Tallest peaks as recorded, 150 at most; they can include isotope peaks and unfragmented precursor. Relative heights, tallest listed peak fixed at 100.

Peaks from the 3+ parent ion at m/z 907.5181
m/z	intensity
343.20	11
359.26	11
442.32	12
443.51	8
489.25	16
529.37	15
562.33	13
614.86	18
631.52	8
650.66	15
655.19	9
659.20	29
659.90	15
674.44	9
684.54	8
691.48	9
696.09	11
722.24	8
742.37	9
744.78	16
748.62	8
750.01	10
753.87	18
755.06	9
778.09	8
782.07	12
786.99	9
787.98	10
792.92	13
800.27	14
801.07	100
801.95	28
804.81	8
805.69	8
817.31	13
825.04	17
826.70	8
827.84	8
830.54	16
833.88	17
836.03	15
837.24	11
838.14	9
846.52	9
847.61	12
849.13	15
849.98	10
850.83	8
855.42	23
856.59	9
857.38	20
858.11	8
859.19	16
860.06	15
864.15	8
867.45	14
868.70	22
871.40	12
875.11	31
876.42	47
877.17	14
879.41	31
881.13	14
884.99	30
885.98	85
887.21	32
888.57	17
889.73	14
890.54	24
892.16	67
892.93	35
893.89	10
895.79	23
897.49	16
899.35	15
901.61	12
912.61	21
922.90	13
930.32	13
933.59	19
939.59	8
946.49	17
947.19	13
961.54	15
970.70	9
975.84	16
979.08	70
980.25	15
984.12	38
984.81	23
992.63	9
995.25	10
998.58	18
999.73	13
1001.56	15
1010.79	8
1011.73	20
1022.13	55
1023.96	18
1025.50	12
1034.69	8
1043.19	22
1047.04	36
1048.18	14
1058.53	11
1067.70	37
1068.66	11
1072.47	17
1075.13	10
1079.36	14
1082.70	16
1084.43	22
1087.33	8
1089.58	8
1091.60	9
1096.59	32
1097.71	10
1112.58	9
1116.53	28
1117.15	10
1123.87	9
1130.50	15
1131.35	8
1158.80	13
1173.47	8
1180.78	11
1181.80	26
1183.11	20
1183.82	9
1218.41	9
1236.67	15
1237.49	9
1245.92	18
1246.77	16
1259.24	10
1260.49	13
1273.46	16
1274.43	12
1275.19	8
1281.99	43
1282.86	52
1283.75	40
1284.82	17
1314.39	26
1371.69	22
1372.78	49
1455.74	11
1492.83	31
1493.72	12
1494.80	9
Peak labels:
| m/z | ion |
|---|---|
| 359.26 | b1 |
| 529.37 | y5 |
| 674.44 | b4 |
| 742.37 | y7 |
| 825.04 | y16^2 |
| 855.42 | y8 or b15^2 |
| 912.61 | y9 |
| 930.32 | b7 |
| 933.59 | b17^2 |
| 1001.56 | b8 |
| 1011.73 | y10 |
| 1047.04 | b19^2 |
| 1067.70 | y22^2 |
| 1072.47 | b9 |
| 1096.59 | b20^2 |
| 1112.58 | y11 |
| 1180.78 | b22^2 |
| 1181.80 | y24^2 |
| 1183.82 | y12 |
| 1282.86 | y13 |
| 1283.75 | y13 iso1 |
| 1492.83 | y15 |
| 1493.72 | y15 iso1 |
First choice: [TMT6plex]-ES[Formyl]LSGQAAARPLVATVGLNVPASVR
Estimated probability: 0.75
Other candidates: [TMT6plex]-ESLS[Formyl]GQAAARPLVATVGLNVPASVR 0.10
Protein: Cytochrome b-c1 complex subunit Rieske, mitochondrial (Uqcrfs1, Q9CR68)
Taxon: Mus musculus
Precursor neutral mass: 2719.532 Da

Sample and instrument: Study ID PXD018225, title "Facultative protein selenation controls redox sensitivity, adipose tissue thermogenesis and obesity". The analysed material came from Mus musculus. Peptides were generated by digestion with trypsin. Recorded with CID fragmentation (instrument: LTQ Orbitrap Velos). Fragment masses are of low resolution, good to about 0.5 m/z.